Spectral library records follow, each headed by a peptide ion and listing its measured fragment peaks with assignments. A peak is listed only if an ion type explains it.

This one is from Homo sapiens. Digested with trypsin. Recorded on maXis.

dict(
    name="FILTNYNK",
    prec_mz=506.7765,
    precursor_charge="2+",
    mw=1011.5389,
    peak_mz=[233.166,261.161,622.281,639.310,752.395,865.480],
    I=[28,15,22,606,1000,46],
    label=["a2","b2","y5-NH3","y5","b6","y7"]
)
Estimated confidence: firm, 98%